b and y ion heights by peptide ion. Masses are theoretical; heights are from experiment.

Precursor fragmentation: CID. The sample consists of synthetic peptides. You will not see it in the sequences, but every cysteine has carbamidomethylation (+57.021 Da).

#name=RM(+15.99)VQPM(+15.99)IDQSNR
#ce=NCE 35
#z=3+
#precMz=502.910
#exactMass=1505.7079
mz RelativeIntensity ion
145.085 0.01 y(2)++
152.576 0.01 b(2)++
175.119 0.02 y(1)
188.601 0.01 y(3)++
202.110 0.01 b(3)++
252.630 0.02 y(4)++
266.139 0.01 b(4)++
289.162 0.04 y(2)
304.144 0.01 b(2)
310.143 0.05 y(5)++
376.194 0.16 y(3)
388.183 0.01 b(6)++
403.212 0.09 b(3)
440.203 0.01 y(7)++
502.239 0.01 b(8)++
504.252 0.01 y(4)
531.271 1.00 b(4)
552.759 0.03 y(9)++
566.268 0.10 b(9)++
602.293 0.06 y(10)++
609.784 0.08 b(10)++
619.279 0.55 y(5)
628.324 0.01 b(5)
666.805 0.03 b(11)++
732.363 0.31 y(6)
775.359 0.15 b(6)
879.399 0.02 y(7)
888.443 0.03 b(7)
976.452 0.07 y(8)
1003.470 0.01 b(8)
1131.529 0.01 b(9)

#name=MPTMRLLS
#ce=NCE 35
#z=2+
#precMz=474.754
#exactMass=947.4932
mz RelativeIntensity ion
219.134 0.03 y(2)
229.101 0.11 b(2)
309.149 0.01 b(5)++
310.183 0.01 y(5)++
330.148 0.14 b(3)
332.218 0.01 y(3)
360.707 0.11 y(6)++
365.691 0.05 b(6)++
409.234 1.00 y(7)++
422.233 0.81 b(7)++
461.189 0.03 b(4)
488.319 0.06 y(4)
617.290 0.04 b(5)
619.360 0.10 y(5)
720.407 0.35 y(6)
730.374 0.09 b(6)
817.460 0.44 y(7)
843.458 0.07 b(7)

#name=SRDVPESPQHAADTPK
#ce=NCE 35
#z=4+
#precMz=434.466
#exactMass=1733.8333
mz RelativeIntensity ion
147.113 0.01 y(1)
173.110 0.01 y(3)++
180.087 0.01 b(3)++
229.622 0.05 b(4)++
244.140 0.02 b(2)
244.166 0.02 y(2)
278.148 0.31 b(5)++
301.661 0.02 y(6)++
322.166 0.13 y(9)+++
342.669 0.35 b(6)++
345.213 0.05 y(3)
351.177 0.17 y(10)+++
359.167 0.13 b(3)
370.190 0.02 y(7)++
386.185 0.39 b(7)++
394.191 0.01 y(11)+++
402.195 0.03 b(11)+++
425.874 0.90 b(12)+++
426.542 1.00 y(12)+++
434.712 0.01 b(8)++
458.236 0.88 b(4)
459.565 0.20 y(13)+++
460.240 0.06 y(4)
482.746 0.68 y(9)++
497.899 0.05 b(14)+++
497.907 0.05 y(14)+++
526.262 0.83 y(10)++
530.250 0.01 b(15)+++
531.277 0.04 y(5)
555.289 0.01 b(5)
590.783 0.32 y(11)++
602.314 0.02 y(6)
602.789 0.02 b(11)++
638.307 0.01 b(12)++
639.310 0.28 y(12)++
684.331 0.06 b(6)
695.821 0.01 b(13)++
739.373 0.01 y(7)
746.345 0.01 b(14)++
746.357 0.01 y(14)++
771.363 0.02 b(7)
868.416 0.01 b(8)

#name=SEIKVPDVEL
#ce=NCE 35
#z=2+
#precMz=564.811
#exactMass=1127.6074
mz RelativeIntensity ion
217.082 0.10 b(2)
261.145 0.07 y(2)
279.168 0.01 b(5)++
330.166 0.05 b(3)
360.213 0.01 y(3)
385.208 0.01 b(7)++
434.742 0.08 b(8)++
456.774 0.02 y(8)++
458.261 0.07 b(4)
475.240 0.01 y(4)
499.264 1.00 b(9)++
521.295 0.01 y(9)++
557.329 0.25 b(5)
572.293 0.13 y(5)
654.382 0.02 b(6)
671.361 0.06 y(6)
769.409 0.04 b(7)
799.456 0.11 y(7)
868.477 0.31 b(8)
912.540 0.18 y(8)
997.520 0.21 b(9)

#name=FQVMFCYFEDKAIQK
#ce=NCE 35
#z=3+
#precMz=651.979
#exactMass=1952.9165
mz RelativeIntensity ion
194.631 0.01 y(3)++
230.150 0.01 y(4)++
275.171 0.01 y(2)
276.134 0.12 b(2)
294.197 0.01 y(5)++
351.711 0.01 y(6)++
375.203 0.04 b(3)
388.255 0.01 y(3)
416.232 0.01 y(7)++
459.293 0.01 y(4)
506.243 0.01 b(4)
571.298 0.01 y(9)++
587.388 0.02 y(5)
702.414 0.01 y(6)
724.848 0.10 y(11)++
748.323 0.01 b(11)++
783.841 0.01 b(12)++
790.368 0.35 y(12)++
813.342 0.01 b(6)
839.902 1.00 y(13)++
840.383 1.00 b(13)++
903.931 0.02 y(14)++
904.413 0.03 b(14)++
976.406 0.01 b(7)
978.525 0.01 y(8)
1123.474 0.01 b(8)
1141.589 0.01 y(9)
1252.517 0.01 b(9)
1301.620 0.01 y(10)
1367.543 0.01 b(10)
1679.760 0.01 b(13)

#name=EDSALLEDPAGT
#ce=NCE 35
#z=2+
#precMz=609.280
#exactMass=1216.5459
mz RelativeIntensity ion
177.087 0.01 y(2)
245.077 0.01 b(2)
248.124 0.01 y(3)
332.109 0.01 b(3)
345.177 0.06 y(4)
403.146 0.05 b(4)
460.204 1.00 y(5)
516.230 0.45 b(5)
589.246 0.42 y(6)
629.314 0.35 b(6)
702.330 0.52 y(7)
758.357 1.00 b(7)
815.415 0.05 y(8)
873.384 0.08 b(8)
886.452 0.01 y(9)
970.436 0.01 b(9)
973.484 0.01 y(10)
1041.474 0.03 b(10)
1088.511 0.01 y(11)
1098.495 0.03 b(11)

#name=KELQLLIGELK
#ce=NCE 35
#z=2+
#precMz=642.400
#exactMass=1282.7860
mz RelativeIntensity ion
258.145 0.08 b(2)
260.197 0.58 y(2)
306.689 0.01 b(5)++
371.229 0.22 b(3)
389.239 0.04 y(3)
393.260 0.01 y(7)++
446.261 0.73 y(4)
448.284 0.01 b(8)++
457.289 0.01 y(8)++
499.287 0.09 b(4)
512.805 0.01 b(9)++
513.832 0.01 y(9)++
559.345 0.44 y(5)
569.348 0.01 b(10)++
578.353 0.02 y(10)++
612.372 0.20 b(5)
672.429 0.45 y(6)
725.456 0.28 b(6)
785.513 0.58 y(7)
838.540 0.45 b(7)
895.561 0.17 b(8)
913.572 0.41 y(8)
1024.604 0.88 b(9)
1026.656 0.98 y(9)
1137.688 0.39 b(10)
1155.698 1.00 y(10)

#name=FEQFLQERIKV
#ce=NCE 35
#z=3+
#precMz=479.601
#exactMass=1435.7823
mz RelativeIntensity ion
180.136 0.01 y(3)++
246.181 0.01 y(2)
258.187 0.01 y(4)++
277.118 0.28 b(2)
322.708 0.01 y(5)++
359.265 0.01 y(3)
386.737 0.06 y(6)++
405.177 0.06 b(3)
443.279 0.10 y(7)++
515.366 0.01 y(4)
516.814 0.25 y(8)++
539.769 0.01 b(8)++
552.245 0.02 b(4)
580.843 1.00 y(9)++
596.311 0.01 b(9)++
644.409 0.01 y(5)
645.364 0.28 y(10)++
660.359 0.02 b(10)++
665.329 0.01 b(5)
772.468 0.01 y(6)
793.388 0.01 b(6)
885.552 0.01 y(7)
1078.532 0.01 b(8)
1191.616 0.01 b(9)